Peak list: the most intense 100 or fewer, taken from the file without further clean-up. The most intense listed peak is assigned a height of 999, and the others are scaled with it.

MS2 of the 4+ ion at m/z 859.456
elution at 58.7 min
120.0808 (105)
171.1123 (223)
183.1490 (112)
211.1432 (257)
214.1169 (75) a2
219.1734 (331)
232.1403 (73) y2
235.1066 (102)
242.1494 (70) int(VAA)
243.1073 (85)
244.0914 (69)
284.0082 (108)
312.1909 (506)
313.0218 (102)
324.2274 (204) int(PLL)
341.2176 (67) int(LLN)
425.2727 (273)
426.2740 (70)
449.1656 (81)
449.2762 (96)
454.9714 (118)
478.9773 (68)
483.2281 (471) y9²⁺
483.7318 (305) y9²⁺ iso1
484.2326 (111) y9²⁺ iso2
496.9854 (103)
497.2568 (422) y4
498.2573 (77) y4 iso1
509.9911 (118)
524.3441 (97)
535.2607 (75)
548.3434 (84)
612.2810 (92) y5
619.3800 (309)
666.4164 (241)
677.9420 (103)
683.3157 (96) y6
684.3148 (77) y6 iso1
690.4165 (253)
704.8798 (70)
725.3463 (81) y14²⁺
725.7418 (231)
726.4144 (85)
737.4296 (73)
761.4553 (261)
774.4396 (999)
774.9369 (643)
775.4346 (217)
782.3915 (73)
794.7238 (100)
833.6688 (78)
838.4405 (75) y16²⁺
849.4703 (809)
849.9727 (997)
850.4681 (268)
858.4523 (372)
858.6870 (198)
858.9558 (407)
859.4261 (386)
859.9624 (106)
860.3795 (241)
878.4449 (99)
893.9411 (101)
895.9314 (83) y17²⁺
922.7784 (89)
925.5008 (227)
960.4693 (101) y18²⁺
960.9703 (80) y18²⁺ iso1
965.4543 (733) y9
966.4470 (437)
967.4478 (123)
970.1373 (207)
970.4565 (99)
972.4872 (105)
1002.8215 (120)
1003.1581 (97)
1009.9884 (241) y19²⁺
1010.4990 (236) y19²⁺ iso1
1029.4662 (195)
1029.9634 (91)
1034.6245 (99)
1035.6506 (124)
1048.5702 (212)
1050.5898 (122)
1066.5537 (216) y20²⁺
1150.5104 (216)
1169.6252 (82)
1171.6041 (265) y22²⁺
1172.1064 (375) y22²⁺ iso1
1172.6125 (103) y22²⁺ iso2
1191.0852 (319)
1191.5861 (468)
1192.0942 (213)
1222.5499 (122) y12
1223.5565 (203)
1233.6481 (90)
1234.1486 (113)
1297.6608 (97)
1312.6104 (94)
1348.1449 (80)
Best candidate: (+43.01)-TPLLVAAAANQPLIVEDLLNLGAEPNAADHQGR - probable
Formula: C149H244N44O49; Monoisotopic mass: 3433.7954 Da; Share of listed intensity explained: 24%; Source protein: NF-kappa-B inhibitor delta (NFKBID, Q8NI38); Protein's organism: Homo sapiens; Neutral mass: 3433.795 Da; Residues the ladder does not order: T1-Q11, P12-L13, N20-L21, G22-E24, P25-A27, H30-Q31, G32-R33

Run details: This one is from Homo sapiens. The protein sample was treated with trypsin for digestion. The experiment used HCD for fragmentation.